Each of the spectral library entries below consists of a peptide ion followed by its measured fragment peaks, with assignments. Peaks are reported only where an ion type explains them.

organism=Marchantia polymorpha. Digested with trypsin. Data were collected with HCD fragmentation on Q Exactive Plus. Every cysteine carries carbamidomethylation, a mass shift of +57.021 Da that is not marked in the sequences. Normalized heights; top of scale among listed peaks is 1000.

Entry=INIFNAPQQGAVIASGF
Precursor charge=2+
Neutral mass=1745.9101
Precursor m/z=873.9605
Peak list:
#1 120.081   313 (F immonium)
#2 145.060   115 (int. SG)
#3 166.086   605 (y1+)
#4 185.128   147 (int. IA)
#5 223.107   622 (y2+)
#6 226.118   170 (int. PQ)
#7 228.134   1000 (b2+)
#8 310.139   403 (y3+)
#9 333.154   119 (int. FNA)
#10 341.217   446 (b3+)
#11 354.177   340 (int. PQQ)
#12 363.165   248 (y4-H2O+)
#13 375.202   152 (int. NIF)
#14 381.176   280 (y4+)
#15 411.197   126 (int. NAPQ)
#16 482.235   272 (int. PQQGA)
#17 494.260   193 (y5+)
#18 581.303   504 (int. PQQGAV)
#19 585.301   154 (b5-NH3+)
#20 602.328   165 (b5+)
#21 656.340   245 (b6-NH3+)
#22 673.365   477 (b6+)
#23 1026.537   146 (b9+)
#24 1074.557   376 (y11+)
#25 1137.566   147 (b11-NH3+)
#26 1145.599   128 (y12+)
#27 1154.596   369 (b11+)
#28 1236.633   148 (b12-NH3+)
#29 1253.664   342 (b12+)
How sure: very strong, 99%